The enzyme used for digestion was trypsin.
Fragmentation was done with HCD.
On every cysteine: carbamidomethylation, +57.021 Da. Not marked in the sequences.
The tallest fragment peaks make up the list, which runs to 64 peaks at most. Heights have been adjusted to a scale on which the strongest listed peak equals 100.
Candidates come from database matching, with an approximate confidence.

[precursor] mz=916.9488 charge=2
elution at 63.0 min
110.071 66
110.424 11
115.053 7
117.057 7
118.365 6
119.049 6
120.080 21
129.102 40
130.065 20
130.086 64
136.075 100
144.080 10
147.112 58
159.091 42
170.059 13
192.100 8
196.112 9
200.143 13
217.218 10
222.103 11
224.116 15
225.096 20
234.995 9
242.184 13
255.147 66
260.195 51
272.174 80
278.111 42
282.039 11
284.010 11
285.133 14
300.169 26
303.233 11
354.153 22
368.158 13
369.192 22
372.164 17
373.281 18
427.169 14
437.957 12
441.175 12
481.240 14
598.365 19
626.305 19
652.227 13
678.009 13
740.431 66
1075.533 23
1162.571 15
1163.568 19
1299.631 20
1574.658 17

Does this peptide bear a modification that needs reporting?
No modifications to list.

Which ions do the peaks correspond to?
- y1, 147.112
- y2, 260.195
- y3, 373.281
- y6, 740.431
- y9, 1075.533
- y10, 1162.571
- y11, 1299.631
- b2, 300.169
- y1-H2O, 129.102
- y1-NH3, 130.086
- y2-H2O, 242.184
- b3-H2O, 369.192
- a2, 272.174
- int. HS, 225.096
- int. FH, 285.133
- int. SFH-H2O, 354.153
- int. FGY, 368.158
- int. SFH, 372.164
- int. FGYL, 481.240
- H immonium, 110.071
- F immonium, 120.080
- Y immonium, 136.075
- W immonium, 159.091
- y10 13C, 1163.568

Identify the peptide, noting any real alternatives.
- WLSFHSGYDFGYLIK [0.99]

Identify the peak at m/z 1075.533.
The signal at m/z 1075.533 is annotated y9: the last 9 residues (GYDFGYLIK), charge 1+.